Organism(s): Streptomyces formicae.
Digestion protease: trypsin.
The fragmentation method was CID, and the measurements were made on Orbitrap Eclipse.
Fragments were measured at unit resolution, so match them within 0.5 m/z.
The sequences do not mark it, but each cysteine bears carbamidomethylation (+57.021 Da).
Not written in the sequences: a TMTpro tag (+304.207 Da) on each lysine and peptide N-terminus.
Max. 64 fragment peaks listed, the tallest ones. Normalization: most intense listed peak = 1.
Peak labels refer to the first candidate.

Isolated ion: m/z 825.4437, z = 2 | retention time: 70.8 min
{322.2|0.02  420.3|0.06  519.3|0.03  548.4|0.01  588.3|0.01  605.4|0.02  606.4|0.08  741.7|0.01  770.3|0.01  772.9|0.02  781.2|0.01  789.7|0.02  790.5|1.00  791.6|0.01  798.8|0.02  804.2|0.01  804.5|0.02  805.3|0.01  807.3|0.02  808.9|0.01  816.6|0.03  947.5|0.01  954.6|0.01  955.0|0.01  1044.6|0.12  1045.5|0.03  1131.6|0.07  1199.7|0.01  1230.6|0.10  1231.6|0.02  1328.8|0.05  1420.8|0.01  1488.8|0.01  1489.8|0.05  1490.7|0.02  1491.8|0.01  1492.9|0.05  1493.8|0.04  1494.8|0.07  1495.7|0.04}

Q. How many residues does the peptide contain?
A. A total of 13 residues.

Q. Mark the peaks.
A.
ion	m/z
y2+	322.2
b1+	420.3
b2+	519.3
b3+	606.4
p-H2O++	816.6
y10+	1044.6
y10+ isotope	1045.5
y11+	1131.6
b10+	1199.7
y12+	1230.6
y12+ isotope	1231.6
b11+	1328.8

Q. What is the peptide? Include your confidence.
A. DVSPPGASALEFR
Confidence: 99%

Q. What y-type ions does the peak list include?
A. y2, y10, y11 and y12.

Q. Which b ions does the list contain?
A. b1, b2, b3, b10 and b11.

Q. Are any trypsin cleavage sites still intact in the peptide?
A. No missed sites.

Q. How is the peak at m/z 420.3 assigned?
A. The annotation at m/z 420.3 is b1+, which stands for the first residue (D), charge 1+.